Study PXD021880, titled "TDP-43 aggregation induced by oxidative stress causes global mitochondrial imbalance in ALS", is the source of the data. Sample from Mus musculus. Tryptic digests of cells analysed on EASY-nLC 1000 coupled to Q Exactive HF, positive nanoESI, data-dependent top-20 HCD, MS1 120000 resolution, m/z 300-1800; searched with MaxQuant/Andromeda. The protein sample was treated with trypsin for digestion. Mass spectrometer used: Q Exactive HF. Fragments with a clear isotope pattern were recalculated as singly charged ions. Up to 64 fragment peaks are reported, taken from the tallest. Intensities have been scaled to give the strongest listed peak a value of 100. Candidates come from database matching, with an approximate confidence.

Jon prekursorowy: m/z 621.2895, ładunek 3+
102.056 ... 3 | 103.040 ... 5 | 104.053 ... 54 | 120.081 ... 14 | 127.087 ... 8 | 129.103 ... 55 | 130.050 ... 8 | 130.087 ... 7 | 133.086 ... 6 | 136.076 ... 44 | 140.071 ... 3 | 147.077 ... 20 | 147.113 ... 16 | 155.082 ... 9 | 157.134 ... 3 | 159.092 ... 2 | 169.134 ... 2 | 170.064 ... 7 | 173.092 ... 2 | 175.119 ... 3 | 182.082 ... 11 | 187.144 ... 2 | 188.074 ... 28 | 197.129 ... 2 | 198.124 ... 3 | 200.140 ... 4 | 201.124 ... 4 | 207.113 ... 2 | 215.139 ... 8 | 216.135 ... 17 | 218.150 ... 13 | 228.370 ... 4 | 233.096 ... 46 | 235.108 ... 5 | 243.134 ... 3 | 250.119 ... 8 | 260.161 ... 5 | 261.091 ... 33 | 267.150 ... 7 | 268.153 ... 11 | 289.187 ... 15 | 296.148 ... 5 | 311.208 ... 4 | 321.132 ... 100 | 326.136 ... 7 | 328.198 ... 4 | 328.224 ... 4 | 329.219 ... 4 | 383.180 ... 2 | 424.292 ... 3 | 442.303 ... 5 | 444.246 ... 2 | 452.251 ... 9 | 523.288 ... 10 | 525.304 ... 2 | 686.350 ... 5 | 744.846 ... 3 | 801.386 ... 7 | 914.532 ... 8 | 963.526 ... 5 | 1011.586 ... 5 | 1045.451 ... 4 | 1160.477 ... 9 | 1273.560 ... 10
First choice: MELSKLDEDDYAYAAK - 99%
Mods: none; Elemental formula: C81H124N18O30S; Error: +0.8 ppm; Intensity explained: 56%; Organism: Mus musculus; Precursor neutral mass: 1860.847 Da; Order taken from the database: M1-E2, S4-K5, E8-D9
Peak annotations: 147.113 (y_1), 218.150 (y_2), 289.187 (y_3), 452.251 (y_4), 523.288 (y_5), 686.350 (y_6), 801.386 (y_7), 1045.451 (y_9), 1160.477 (y_10), 1273.560 (y_11), 744.846 (y_13²⁺), 261.091 (b_2), 129.103 (y_1-H2O), 130.087 (y_1-NH3), 200.140 (y_2-H2O), 201.124 (y_2-NH3), 233.096 (a_2), 198.124 (int(SK-H2O)), 207.113 (int(YA-CO)), 215.139 (int(EL-CO)), 216.135 (int(SK)), 235.108 (int(YA)), 243.134 (int(EL)), 311.208 (int(LSK-H2O)), 329.219 (int(LSK)), 442.303 (int(LSKL)), 444.246 (int(SKLD)), 102.056 (Imm-E), 104.053 (Imm-M), 136.076 (Imm-Y)